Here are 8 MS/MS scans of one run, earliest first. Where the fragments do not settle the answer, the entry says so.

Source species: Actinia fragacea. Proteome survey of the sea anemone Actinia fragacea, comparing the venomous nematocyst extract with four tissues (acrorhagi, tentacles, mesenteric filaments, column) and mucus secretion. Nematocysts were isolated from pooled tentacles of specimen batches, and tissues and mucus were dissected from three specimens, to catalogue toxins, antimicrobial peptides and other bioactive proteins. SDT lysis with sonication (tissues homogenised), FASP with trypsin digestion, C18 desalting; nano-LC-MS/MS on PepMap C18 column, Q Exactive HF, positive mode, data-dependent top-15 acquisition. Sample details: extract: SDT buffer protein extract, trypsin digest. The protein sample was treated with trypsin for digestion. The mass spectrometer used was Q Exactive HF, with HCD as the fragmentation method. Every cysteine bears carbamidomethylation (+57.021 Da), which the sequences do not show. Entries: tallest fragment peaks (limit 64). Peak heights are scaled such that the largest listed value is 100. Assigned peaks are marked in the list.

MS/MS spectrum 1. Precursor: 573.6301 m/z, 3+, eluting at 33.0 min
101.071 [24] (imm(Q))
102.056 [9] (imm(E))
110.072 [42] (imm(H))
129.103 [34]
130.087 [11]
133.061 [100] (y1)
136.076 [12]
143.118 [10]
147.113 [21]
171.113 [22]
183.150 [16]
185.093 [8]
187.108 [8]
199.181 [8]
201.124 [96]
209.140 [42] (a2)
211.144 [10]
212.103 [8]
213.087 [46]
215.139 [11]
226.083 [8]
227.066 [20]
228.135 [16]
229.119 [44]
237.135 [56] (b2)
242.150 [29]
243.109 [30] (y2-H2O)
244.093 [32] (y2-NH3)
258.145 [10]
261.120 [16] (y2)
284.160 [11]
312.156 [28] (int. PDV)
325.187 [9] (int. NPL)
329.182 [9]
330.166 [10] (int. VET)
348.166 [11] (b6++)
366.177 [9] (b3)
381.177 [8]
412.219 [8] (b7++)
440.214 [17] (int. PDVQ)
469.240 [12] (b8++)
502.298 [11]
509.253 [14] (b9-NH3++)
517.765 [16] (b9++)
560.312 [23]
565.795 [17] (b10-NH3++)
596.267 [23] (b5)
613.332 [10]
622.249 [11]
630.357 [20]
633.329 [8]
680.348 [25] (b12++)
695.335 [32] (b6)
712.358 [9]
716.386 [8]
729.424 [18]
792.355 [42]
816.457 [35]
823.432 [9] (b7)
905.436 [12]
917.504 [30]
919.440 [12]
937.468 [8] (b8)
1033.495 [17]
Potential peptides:
- HVETEVKNPLPDVQN | 0.99

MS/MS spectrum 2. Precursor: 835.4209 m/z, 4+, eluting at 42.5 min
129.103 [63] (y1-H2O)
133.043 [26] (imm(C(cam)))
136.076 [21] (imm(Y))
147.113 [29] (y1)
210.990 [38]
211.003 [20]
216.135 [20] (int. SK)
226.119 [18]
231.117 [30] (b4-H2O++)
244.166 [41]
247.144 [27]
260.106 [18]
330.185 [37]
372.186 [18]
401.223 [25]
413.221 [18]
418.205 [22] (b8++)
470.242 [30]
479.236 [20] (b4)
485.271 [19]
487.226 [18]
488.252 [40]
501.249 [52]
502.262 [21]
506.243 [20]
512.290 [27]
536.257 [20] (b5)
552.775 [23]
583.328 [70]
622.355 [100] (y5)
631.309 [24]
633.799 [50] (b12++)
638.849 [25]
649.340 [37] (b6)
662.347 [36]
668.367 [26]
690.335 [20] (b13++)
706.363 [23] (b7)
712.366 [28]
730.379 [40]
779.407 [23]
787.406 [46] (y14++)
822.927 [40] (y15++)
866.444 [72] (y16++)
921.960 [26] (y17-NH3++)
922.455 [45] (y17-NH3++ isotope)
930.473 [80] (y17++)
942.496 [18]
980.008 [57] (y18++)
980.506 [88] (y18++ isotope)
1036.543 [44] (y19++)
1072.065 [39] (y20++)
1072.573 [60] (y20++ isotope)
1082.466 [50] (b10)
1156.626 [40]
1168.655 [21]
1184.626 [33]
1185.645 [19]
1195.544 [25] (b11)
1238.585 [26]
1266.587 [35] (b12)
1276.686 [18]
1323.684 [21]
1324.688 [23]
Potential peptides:
- HNVQGLGESCIALVQSAGAVQNRPNDPYSKK with an M+1 precursor | 0.99

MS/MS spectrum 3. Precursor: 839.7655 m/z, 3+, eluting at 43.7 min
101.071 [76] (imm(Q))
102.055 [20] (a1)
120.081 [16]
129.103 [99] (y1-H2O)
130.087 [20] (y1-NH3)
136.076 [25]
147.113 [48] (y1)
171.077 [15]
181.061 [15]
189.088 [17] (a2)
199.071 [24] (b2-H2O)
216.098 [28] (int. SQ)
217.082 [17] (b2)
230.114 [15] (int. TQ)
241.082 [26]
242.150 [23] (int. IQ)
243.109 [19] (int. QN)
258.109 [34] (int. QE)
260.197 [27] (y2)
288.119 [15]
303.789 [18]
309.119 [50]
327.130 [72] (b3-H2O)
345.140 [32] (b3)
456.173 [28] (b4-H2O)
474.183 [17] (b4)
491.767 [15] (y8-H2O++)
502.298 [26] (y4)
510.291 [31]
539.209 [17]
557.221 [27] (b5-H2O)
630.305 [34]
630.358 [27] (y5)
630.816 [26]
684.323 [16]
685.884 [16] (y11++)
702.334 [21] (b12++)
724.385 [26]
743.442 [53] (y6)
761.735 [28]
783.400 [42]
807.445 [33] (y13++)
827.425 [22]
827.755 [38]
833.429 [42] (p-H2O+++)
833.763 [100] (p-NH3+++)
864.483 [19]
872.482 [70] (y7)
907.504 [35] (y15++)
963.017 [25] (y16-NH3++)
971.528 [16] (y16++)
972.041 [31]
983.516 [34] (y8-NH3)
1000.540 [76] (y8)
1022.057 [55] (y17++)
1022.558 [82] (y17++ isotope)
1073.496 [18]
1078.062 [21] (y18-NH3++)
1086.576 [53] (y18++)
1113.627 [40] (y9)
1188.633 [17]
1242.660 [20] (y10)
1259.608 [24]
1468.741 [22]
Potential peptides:
- ESQETQSLKDKEIQELQNQLK with an M+1 precursor | 0.99

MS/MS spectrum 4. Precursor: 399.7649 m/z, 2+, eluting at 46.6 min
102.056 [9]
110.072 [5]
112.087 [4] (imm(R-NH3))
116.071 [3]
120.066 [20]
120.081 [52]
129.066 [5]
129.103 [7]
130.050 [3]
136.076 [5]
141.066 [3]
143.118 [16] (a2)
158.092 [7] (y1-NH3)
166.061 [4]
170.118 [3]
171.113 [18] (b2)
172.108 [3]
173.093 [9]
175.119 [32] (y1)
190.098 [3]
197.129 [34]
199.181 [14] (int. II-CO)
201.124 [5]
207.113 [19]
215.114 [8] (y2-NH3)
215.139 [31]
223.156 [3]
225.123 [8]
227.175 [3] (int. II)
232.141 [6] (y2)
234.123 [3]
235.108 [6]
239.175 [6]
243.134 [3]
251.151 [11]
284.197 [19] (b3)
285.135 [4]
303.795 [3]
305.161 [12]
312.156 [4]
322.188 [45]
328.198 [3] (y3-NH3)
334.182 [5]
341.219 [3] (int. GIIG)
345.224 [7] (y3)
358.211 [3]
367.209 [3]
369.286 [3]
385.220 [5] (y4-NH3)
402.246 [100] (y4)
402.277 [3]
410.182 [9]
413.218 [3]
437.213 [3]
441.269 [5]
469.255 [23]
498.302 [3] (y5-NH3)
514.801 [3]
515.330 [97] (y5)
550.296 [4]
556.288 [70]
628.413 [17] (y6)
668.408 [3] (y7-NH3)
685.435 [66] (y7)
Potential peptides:
- LGIIGLGR | 0.99

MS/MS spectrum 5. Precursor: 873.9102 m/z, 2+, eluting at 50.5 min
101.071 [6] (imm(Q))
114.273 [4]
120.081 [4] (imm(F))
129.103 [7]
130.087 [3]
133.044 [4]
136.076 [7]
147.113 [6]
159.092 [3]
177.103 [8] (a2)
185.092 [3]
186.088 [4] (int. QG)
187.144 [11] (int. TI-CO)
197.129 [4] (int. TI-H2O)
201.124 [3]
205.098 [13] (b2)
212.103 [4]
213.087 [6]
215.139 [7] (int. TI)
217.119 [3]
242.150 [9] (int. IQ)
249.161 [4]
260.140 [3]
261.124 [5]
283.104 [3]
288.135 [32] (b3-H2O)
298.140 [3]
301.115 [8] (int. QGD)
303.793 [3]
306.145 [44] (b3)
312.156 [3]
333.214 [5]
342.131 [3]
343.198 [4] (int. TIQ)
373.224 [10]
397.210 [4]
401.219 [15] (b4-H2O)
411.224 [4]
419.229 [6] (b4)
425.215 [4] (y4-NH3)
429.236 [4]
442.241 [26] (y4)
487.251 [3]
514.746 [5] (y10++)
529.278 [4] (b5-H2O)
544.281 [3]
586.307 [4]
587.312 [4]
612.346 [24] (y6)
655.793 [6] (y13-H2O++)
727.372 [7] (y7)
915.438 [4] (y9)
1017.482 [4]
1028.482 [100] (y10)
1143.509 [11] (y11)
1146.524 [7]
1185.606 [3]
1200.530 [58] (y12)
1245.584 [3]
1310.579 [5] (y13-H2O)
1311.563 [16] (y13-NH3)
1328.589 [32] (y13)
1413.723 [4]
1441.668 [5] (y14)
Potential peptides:
- GFTIQGDP[Oxidation]GMDGLP[Oxidation]GPR | 0.65

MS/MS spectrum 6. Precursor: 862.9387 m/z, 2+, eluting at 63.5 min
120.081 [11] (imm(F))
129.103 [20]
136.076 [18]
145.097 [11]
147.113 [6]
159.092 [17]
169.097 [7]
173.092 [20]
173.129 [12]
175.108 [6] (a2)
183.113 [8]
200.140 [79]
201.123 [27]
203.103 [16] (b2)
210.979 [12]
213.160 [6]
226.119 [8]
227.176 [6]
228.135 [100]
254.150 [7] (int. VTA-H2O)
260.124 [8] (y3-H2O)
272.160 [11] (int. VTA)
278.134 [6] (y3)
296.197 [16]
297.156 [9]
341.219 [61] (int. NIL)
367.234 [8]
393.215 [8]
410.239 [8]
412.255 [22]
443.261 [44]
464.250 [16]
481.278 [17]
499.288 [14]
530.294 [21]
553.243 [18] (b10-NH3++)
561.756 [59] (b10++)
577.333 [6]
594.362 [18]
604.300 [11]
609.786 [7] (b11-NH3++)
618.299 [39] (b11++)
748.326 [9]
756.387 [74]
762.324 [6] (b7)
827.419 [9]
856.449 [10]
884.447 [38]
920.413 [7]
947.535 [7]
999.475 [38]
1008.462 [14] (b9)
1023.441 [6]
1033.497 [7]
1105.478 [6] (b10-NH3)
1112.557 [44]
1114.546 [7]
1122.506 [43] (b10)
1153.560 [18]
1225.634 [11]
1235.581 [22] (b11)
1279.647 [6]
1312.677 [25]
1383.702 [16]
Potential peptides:
- TTSDNKDFVNILVTAS | 0.80

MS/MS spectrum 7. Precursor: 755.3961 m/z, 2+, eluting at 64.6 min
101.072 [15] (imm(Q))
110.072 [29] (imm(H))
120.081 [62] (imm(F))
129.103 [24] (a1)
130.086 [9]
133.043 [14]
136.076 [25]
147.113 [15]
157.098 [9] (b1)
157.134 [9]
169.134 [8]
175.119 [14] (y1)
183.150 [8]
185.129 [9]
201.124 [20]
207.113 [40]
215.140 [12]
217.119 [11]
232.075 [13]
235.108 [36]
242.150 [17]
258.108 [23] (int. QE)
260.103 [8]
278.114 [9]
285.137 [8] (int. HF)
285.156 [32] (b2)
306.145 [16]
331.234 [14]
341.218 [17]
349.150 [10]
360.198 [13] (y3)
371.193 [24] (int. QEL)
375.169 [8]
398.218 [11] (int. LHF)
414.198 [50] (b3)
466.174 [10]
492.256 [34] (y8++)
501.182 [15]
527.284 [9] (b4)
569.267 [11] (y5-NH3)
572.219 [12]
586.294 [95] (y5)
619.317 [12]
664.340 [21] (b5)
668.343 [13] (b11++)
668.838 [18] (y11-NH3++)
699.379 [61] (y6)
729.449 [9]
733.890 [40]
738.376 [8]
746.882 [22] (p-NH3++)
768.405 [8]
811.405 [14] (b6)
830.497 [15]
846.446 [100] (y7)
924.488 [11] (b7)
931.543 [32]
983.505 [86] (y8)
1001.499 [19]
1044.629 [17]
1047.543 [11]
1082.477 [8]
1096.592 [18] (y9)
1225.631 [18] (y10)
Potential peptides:
- [Carbamyl]-IQELHFLPEQGR | 0.90

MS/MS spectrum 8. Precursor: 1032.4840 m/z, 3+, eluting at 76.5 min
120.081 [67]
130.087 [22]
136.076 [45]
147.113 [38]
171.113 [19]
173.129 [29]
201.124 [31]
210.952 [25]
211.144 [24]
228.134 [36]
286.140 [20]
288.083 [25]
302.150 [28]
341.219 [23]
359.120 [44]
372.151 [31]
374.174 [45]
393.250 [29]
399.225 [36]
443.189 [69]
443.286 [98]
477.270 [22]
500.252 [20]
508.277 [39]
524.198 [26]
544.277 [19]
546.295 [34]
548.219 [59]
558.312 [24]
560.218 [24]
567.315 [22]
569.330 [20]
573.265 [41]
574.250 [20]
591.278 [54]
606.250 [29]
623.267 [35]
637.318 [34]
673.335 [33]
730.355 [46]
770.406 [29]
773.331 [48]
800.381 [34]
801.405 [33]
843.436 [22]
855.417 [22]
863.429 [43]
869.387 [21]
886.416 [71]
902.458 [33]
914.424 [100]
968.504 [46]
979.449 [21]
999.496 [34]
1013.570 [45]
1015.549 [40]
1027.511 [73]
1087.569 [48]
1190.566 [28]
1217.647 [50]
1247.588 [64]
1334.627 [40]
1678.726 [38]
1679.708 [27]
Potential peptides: unassigned